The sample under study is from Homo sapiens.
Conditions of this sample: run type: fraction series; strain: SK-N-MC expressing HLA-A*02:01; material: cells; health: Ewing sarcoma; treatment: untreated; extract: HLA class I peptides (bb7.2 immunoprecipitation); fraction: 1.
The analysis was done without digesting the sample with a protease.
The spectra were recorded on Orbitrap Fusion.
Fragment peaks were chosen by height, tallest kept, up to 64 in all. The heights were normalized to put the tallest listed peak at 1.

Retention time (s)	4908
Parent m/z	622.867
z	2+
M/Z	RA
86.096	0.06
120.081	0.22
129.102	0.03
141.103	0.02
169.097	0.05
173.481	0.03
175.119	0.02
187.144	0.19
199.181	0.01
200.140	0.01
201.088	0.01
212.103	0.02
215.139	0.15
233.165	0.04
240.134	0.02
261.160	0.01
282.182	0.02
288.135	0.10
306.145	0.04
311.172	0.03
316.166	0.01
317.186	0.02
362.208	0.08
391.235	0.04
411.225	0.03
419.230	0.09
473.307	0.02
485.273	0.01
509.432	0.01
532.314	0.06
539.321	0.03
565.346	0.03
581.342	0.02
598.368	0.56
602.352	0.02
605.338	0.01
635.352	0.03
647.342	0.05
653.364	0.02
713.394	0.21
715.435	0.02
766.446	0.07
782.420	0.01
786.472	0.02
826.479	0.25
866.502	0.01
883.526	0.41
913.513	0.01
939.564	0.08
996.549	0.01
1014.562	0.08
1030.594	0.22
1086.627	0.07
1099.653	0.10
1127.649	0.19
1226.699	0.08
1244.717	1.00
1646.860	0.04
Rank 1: TLFPAIEKNIV
Conf.: 99%
Other possibilities: nothing close
Modified residues: none | Molecular formula: C59H97N13O16 | Bond coverage: 8 of 10 | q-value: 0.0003 | Organism: Homo sapiens | Stretches of unproven order: T1-L2, K8-N9
Fragment annotation: y8 = 883.526, y9 = 1030.594, imm. F = 120.081, a2 = 187.144, b10 = 1127.649, b2 = 215.139, a10 = 1099.653, b3 = 362.208, b9 = 1014.562, imm. L/I = 86.096, int PAIEK = 539.321, int PAIE = 411.225, y5 = 602.352, y4 = 473.307, int PAIEKN = 653.364, y7 = 786.472, y6 = 715.435, int PAI = 282.182, int FPA = 316.166, y8-NH3 = 866.502, int IEKN = 485.273, b9-H2O = 996.549